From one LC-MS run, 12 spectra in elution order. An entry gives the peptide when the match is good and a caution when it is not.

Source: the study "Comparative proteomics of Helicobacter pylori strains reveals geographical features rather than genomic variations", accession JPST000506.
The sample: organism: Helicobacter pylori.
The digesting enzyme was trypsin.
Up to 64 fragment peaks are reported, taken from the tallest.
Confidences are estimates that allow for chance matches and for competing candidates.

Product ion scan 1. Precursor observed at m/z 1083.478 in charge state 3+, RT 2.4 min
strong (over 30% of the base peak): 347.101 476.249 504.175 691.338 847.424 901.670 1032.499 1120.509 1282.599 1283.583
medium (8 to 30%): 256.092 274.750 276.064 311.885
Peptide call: AC[Carbamidomethyl]DLDYSNGC[Carbamidomethyl]HLLGNLYYSGQGVSQNTNK
Estimated confidence: 0.60
Other contenders: nothing close
Explained peaks:
276.06,int. C[Carbamidomethyl]D
347.10,b3
476.25,y4
504.18,int. C[Carbamidomethyl]DLD
691.34,y6
847.42,y8
1032.50,y10
1282.60,y12
1283.58,y12+i

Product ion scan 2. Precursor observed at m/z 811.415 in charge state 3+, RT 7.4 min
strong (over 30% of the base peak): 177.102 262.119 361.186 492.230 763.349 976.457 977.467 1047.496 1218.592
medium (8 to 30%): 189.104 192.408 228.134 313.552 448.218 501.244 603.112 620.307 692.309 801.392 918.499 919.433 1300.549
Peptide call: [Carbamidomethyl]-FGVSATPTVVAGAAVAGGVAAESEEK
Estimated confidence: 0.40
Other contenders: nothing close
Explained peaks:
177.10,a1
228.13,int. VAG
262.12,b2
361.19,b3
448.22,b4
492.23,y4
501.24,b5-H2O
620.31,b6
692.31,y6
763.35,y7
919.43,y9
976.46,y10
977.47,y10+i
1047.50,y11

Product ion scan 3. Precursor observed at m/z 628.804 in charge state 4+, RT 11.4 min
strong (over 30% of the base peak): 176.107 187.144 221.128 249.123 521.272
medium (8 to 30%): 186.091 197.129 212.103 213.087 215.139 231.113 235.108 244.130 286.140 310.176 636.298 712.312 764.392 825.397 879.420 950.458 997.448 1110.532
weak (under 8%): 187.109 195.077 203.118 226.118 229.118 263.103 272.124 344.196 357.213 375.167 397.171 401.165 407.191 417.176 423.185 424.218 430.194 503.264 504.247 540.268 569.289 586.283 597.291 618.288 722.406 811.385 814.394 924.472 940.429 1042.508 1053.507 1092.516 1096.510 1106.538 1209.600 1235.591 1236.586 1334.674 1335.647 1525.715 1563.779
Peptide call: FTLGDVEM[Carbamidomethyl]LDVEGVADKDPNYK
Estimated confidence: 0.45
Other contenders: FTLGDVE[Carbamidomethyl]MLDVEGVADKDPNYK (prob. 0.15); FTLGDVEMLD[Carbamidomethyl]VEGVADKDPNYK (prob. 0.15)
Explained peaks (best match):
187.14,int. TL-CO
197.13,int. TL-H2O
212.10,int. PN
213.09,int. DP
215.14,int. TL
221.13,a2
229.12,int. VE
231.11,b2-H2O
244.13,int. DK
249.12,b2
272.12,int. GDV
286.14,int. LGD
310.18,y2
344.20,b3-H2O
375.17,int. PNY
401.17,int. GDVE
407.19,y3-NH3
417.18,int. VEM[Carbamidomethyl]
424.22,y3
430.19,int. ADKD
503.26,y4-H2O
504.25,y4-NH3
521.27,y4
636.30,y5
764.39,y6
879.42,y7
940.43,y16²⁺
1106.54,y10
1235.59,y11
1236.59,y11+i
1334.67,y12

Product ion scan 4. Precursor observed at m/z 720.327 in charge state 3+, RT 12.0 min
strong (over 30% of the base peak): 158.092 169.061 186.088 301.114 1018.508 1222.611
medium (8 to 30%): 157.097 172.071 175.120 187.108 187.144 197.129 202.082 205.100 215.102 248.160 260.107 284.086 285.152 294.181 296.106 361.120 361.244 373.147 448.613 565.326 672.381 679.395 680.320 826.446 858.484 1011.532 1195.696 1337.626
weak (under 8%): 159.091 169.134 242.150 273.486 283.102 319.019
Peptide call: NADVVC[Carbamidomethyl]YN[Deamidated]GFC[Carbamidomethyl]SVHQLFK
Estimated confidence: 0.85
Other contenders: nothing close
Formula: C95H139N25O29S2
Order not fixed by the main ion series: N1-A2, V4-Y7, G9-F10, S12-V13, H14-L16, F17-K18
Explained peaks:
158.09,a2
169.06,b2-NH3
186.09,b2
187.11,int. SV
205.10,int. GF
215.10,int. DV
242.15,int. QL
260.11,int. VC[Carbamidomethyl]
283.10,b3-H2O
284.09,b3-NH3
294.18,y2
301.11,b3
672.38,y5
858.48,y7
1018.51,y8
1222.61,y10
1337.63,y11

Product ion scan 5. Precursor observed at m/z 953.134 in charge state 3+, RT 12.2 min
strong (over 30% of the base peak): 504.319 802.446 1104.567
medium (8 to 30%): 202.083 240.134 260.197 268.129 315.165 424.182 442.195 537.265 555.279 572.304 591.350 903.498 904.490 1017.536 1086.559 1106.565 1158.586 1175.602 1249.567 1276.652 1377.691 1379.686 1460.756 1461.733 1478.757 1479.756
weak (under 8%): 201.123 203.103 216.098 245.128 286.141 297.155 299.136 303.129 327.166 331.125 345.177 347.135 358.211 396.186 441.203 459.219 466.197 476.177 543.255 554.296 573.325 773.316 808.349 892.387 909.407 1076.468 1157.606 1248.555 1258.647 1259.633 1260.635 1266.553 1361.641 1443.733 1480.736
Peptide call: GSLSNLNN[Deamidated]TYNSITTTASNTPNSPFLK
Estimated confidence: 0.40
Other contenders: GSLSNLN[Deamidated]NTYNSITTTASNTPNSPFLK (prob. 0.35); GSLSNLNNTYN[Deamidated]SITTTASNTPNSPFLK (prob. 0.20)
Explained peaks (best match):
201.12,int. SL
202.08,int. SN
203.10,int. TT
216.10,int. NT
240.13,b3-H2O
245.13,int. PF
260.20,y2
297.16,int. LSN-H2O
299.14,int. PNS
303.13,int. SNT
315.17,int. LSN
327.17,b4-H2O
331.13,int. NN[Deamidated]T
345.18,b4
358.21,int. PFL
396.19,int. PNSP
442.20,b5-NH3
459.22,b5
466.20,int. TYNS
504.32,y4
543.26,int. PNSPF
554.30,b6-H2O
555.28,b6-NH3
572.30,b6
591.35,y5
802.45,y7
903.50,y8
904.49,y8+i
1017.54,y9
1104.57,y10
1157.61,y11-H2O
1158.59,y11-NH3
1175.60,y11
1248.56,b12-H2O
1258.65,y12-H2O
1259.63,y12-NH3
1260.64,y12-NH3+i
1266.55,b12
1276.65,y12
1361.64,b13-H2O
1377.69,y13
1461.73,y14-NH3
1478.76,y14
1479.76,y14+i
1480.74,y14+2i

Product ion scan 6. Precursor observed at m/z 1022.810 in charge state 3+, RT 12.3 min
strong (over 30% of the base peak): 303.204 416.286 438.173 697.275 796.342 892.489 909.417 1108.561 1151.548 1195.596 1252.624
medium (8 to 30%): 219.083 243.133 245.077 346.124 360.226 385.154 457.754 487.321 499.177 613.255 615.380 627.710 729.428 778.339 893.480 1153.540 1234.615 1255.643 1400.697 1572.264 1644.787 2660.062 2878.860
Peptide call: ENH[Carbamidomethyl]MQVLLEGNTDEFGSSEYNQALGVK
Estimated confidence: 0.40
Other contenders: [Carbamidomethyl]-ENHMQVLLEGNTDEFGSSEYNQALGVK (prob. 0.25); E[Carbamidomethyl]NHMQVLLEGNTDEFGSSEYNQALGVK (prob. 0.05)
Explained peaks (best match):
243.13,int. LE
245.08,int. DE
303.20,y3
346.12,int. TDE
416.29,y4
438.17,b3
487.32,y5
615.38,y6
697.28,b5
729.43,y7
778.34,b6-H2O
796.34,b6
892.49,y8
893.48,y8+i
909.42,b7
1108.56,y10
1151.55,b9
1195.60,y11
1234.62,y12-H2O
1252.62,y12

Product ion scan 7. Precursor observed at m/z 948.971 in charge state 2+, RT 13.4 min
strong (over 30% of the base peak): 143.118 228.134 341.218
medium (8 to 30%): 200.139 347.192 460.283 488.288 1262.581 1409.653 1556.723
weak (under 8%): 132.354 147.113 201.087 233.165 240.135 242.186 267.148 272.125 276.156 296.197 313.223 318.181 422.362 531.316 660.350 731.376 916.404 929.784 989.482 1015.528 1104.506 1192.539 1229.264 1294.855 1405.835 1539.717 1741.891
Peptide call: [Carbamidomethyl]-IGIFFGTDSGNAEAIAEK
Estimated confidence: 0.75
Other contenders: nothing close
Explained peaks:
143.12,a1
147.11,y1
200.14,a2
201.09,int. AE
228.13,b2
272.13,int. AEA
276.16,y2
313.22,a3
318.18,int. GIF
341.22,b3
347.19,y3
460.28,y4
488.29,b4
531.32,y5
660.35,y6
731.38,y7
989.48,y10
1104.51,y11
1262.58,y13
1409.65,y14
1539.72,y15-NH3
1556.72,y15

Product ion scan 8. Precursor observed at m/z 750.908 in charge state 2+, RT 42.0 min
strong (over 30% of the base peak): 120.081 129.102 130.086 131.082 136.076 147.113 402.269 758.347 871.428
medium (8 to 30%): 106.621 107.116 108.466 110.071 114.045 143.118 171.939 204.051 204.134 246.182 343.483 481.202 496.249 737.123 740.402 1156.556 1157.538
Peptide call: DH[Carbamidomethyl]TLYALIDGVVK
Estimated confidence: 0.50
Other contenders: D[Carbamidomethyl]HTLYALIDGVVK (prob. 0.10)
Explained peaks (best match):
110.07,imm H
129.10,y1-H2O
130.09,y1-NH3
136.08,imm Y
147.11,y1
246.18,y2
402.27,y4
758.35,b6
871.43,b7
1156.56,b10

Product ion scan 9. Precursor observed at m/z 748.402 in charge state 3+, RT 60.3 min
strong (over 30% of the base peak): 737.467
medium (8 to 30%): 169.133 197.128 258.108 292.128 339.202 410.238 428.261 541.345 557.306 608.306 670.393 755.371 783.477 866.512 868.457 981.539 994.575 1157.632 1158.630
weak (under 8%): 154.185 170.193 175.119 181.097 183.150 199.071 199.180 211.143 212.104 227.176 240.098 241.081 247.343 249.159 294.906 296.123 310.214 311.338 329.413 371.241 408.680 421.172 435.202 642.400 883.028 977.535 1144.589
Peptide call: NYAYAHAVETLLNLEIPRR
Estimated confidence: 0.80
Other contenders: nothing close
Explained peaks:
175.12,y1
428.26,y3
541.35,y4
608.31,b11-H2O²⁺
670.39,y5
783.48,y6
866.51,y15²⁺

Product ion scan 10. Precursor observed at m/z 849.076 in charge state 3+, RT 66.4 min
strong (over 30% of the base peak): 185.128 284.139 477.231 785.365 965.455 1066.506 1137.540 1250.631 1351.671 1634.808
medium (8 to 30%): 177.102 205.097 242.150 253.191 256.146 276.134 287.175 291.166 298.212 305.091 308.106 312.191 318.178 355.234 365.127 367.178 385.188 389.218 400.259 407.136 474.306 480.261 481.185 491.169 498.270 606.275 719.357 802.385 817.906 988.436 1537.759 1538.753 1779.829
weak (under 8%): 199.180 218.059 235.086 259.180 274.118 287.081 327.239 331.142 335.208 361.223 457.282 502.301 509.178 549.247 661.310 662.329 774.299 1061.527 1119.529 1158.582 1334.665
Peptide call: no confident match

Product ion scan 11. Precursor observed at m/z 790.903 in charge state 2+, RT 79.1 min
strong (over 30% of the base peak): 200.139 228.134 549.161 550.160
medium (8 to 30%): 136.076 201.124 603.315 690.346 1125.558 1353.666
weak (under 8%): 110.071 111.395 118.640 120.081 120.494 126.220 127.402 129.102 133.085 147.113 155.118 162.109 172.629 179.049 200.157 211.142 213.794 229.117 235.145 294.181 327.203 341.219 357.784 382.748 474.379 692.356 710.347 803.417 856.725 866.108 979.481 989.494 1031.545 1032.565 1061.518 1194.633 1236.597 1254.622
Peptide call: [Carbamidomethyl]-GLVEFNLDDNLFK
Estimated confidence: 0.70
Other contenders: nothing close
Explained peaks:
120.08,imm F
129.10,y1-H2O
147.11,y1
200.14,a2
201.12,int. VE-CO
228.13,b2
229.12,int. VE
294.18,y2
327.20,b3
603.32,b5
1125.56,y9
1236.60,y10-H2O
1353.67,y11

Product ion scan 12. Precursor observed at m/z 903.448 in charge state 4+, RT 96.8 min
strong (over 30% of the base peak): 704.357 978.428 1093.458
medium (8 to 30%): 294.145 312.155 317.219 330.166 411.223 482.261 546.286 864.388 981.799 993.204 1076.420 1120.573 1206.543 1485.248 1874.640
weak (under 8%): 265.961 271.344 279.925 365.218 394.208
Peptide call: EISVAATTLLEHAPKPFNSGLDLIDNC[Carbamidomethyl]GTGGDGLK
Estimated confidence: 0.60
Other contenders: nothing close
Explained peaks:
312.16,b3-H2O
317.22,y3
330.17,b3
411.22,b4-H2O
482.26,b5-H2O
546.29,y6
704.36,y8
864.39,y9
978.43,y10
1093.46,y11
1206.54,y12